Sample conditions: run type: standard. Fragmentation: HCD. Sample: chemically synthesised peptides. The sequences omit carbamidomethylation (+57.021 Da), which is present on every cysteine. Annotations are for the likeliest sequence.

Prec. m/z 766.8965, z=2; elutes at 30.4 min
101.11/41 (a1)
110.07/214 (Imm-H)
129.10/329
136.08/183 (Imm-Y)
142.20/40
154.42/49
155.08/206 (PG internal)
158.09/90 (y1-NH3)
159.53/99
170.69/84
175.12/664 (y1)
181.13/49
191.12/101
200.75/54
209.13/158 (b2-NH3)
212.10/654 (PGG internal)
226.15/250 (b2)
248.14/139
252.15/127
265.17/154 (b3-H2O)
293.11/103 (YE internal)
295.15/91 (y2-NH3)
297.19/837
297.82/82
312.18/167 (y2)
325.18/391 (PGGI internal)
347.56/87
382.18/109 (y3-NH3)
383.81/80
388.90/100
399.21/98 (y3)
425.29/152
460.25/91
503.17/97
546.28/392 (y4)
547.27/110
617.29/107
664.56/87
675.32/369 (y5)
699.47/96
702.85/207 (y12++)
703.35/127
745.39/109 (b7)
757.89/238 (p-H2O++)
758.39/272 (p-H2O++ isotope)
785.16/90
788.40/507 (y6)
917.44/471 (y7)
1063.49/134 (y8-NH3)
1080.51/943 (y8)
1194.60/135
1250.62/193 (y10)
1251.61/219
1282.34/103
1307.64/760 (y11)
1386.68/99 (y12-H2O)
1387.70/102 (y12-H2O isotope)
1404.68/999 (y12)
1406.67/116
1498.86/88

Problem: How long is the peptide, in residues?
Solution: The peptide has 13 residues.

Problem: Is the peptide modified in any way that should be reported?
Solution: None to report.

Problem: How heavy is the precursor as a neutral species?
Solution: 1531.778 Da, from (m/z − 1.00728) × 2.

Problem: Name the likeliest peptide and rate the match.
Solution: KPGGIYEIEFSHR
Confidence: very high

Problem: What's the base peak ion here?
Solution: m/z 1404.68 is y12: the last 12 residues (PGGIYEIEFSHR), charge 1+.

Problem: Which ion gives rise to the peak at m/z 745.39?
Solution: It is b7 at m/z 745.39: the first 7 residues (KPGGIYE), charge 1+.

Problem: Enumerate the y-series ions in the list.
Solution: y1, y2, y3, y4, y5, y6, y7, y8, y10, y11 and y12.

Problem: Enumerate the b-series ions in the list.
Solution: b2 and b7.